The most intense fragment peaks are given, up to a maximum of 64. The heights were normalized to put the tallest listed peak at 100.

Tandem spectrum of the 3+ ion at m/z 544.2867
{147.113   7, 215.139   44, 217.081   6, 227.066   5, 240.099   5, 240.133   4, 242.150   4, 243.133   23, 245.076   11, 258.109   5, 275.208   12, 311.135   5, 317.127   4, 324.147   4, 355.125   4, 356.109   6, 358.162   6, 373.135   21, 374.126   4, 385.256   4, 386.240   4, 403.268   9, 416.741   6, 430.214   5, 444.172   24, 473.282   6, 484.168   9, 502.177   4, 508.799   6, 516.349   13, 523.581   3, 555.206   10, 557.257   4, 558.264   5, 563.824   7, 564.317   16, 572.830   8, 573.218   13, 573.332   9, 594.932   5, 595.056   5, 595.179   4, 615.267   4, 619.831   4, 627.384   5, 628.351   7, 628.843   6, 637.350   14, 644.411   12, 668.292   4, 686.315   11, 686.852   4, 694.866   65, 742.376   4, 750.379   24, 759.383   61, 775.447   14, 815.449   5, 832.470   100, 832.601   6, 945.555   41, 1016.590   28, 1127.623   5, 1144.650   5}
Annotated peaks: 147.113 y1, 275.208 y2, 403.268 y3, 516.349 y4, 644.411 y5, 775.447 y6, 832.470 y7, 416.741 y7 2+, 945.555 y8, 473.282 y8 2+, 1016.590 y9, 508.799 y9 2+, 1144.650 y10, 572.830 y10 2+, 637.350 y11 2+, 694.866 y12 2+, 759.383 y13 2+, 243.133 b2, 358.162 b3, 615.267 b5, 385.256 y3-H2O, 386.240 y3-NH3, 627.384 y5-NH3, 815.449 y7-NH3, 1127.623 y10-NH3, 564.317 y10-NH3 2+, 628.351 y11-H2O 2+, 628.843 y11-NH3 2+, 750.379 y13-H2O 2+, 668.292 b6-H2O, 215.139 a2, 217.081 int. ED-CO, 227.066 int. ED-H2O, 240.099 int. EQ-H2O, 242.150 int. QL, 245.076 int. ED, 258.109 int. EQ, 317.127 int. GMQ, 355.125 int. DEQ-H2O, 373.135 int. DEQ, 430.214 int. LGMQ, 444.172 int. DEQA, 502.177 int. EDEQ, 573.332 y10 2+ M+1
Ranked matches:
#1 IEDEQALGMQLQKK | 0.99
Formula: C69H119N19O24S | Calculated mass: 1629.8396 Da | Precursor error: -0.8 ppm | Explained intensity: 85% | Bonds covered: 13 of 13

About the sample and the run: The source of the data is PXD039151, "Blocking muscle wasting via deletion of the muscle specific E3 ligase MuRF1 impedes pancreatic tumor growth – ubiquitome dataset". The sample comes from Mus musculus. Recorded for this sample: material: tibialis anterior muscle (pooled); extract: diGly (K-ε-GG) ubiquitin remnant peptide enrichment. Proteins were subjected to digestion with trypsin. Instrument: Orbitrap Fusion Lumos, HCD.